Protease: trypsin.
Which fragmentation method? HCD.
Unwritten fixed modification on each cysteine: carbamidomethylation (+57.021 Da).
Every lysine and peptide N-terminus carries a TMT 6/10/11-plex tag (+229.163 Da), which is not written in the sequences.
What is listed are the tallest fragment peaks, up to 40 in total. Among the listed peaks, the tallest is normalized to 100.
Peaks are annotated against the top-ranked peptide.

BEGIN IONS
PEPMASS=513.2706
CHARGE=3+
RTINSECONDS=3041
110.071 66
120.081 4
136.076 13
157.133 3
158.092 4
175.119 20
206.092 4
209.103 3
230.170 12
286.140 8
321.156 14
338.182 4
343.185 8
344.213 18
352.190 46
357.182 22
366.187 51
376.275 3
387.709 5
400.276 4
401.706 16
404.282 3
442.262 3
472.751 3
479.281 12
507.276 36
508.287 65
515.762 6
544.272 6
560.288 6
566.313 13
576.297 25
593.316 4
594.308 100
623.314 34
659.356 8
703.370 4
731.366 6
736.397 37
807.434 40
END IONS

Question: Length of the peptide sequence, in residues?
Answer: A total of 11 residues.

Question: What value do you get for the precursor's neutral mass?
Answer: 1536.790 Da, which is the difference m/z − 1.00728 multiplied by 3.

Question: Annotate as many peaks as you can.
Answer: 110.07 (Imm-H) | 136.08 (Imm-Y) | 158.09 (y1-NH3) | 175.12 (y1) | 209.10 (HA internal) | 230.17 (intact tag) | 286.14 (LDG internal) | 321.16 (y2-NH3) | 338.18 (y2) | 344.21 (b1) | 357.18 (b4-H2O²⁺) | 366.19 (b4²⁺) | 401.71 (b5²⁺) | 472.75 (y8²⁺) | 479.28 (a2) | 507.28 (b2) | 508.29 (y4) | 515.76 (b7²⁺) | 544.27 (b8²⁺) | 566.31 (a3) | 576.30 (b3-H2O) | 594.31 (b3) | 623.31 (y5) | 703.37 (a4) | 731.37 (b4) | 736.40 (y6) | 807.43 (y7)

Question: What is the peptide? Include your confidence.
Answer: NYSHALDGLYR
Estimated confidence: 0.99

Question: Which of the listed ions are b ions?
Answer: b1, b2, b3, b4, b5, b7 and b8.

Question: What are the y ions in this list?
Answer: y1, y2, y4, y5, y6, y7 and y8.